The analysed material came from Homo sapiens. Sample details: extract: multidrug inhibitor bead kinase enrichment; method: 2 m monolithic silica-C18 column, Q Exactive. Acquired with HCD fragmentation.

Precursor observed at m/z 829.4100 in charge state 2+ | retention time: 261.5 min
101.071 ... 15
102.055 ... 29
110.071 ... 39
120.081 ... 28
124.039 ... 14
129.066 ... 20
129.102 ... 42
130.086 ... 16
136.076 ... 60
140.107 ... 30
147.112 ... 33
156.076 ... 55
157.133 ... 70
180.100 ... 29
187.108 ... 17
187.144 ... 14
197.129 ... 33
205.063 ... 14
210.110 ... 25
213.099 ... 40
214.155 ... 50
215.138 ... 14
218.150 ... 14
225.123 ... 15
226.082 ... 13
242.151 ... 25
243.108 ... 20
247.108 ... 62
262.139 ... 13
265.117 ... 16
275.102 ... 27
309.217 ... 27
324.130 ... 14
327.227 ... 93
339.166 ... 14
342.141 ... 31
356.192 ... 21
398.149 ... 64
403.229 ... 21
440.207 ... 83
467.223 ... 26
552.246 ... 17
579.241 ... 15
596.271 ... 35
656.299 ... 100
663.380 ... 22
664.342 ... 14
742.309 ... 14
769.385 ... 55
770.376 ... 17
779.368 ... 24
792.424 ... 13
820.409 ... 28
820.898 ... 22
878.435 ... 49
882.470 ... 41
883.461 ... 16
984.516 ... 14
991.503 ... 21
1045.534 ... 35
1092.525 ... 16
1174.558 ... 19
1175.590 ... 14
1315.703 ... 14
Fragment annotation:
| m/z | ion |
|---|---|
| 101.071 | a1 |
| 102.055 | immonium E |
| 110.071 | immonium H |
| 136.076 | immonium Y |
| 156.076 | y1 |
| 213.099 | y2 |
| 214.155 | a2 |
| 225.123 | b2-17 |
| 242.151 | b2 |
| 243.108 | internal NQ |
| 324.130 | y3-18 |
| 339.166 | b3-17 |
| 342.141 | y3 |
| 356.192 | b3 |
| 467.223 | b4-17 |
| 552.246 | y5-17 |
| 596.271 | b5-17 |
| 656.299 | y6 |
| 769.385 | y7 |
| 820.409 | p-18(2+) |
| 820.898 | p-17(2+) |
| 882.470 | y8 |
| 984.516 | b8-18 |
| 1045.534 | y9 |
Likeliest peptide: QINQEYLISQVEGH (secure, 99%)
Calculated monoisotopic mass: 1656.8107 Da
Precursor mass error: -3.2 ppm
Share of listed intensity explained: 42%
Cleavages seen: 9 of 13
From protein: EKC/KEOPS complex subunit TPRKB (TPRKB, Q9Y3C4)
Residues whose order the peaks leave open: Q1-I2, Q4-E5, S9-V11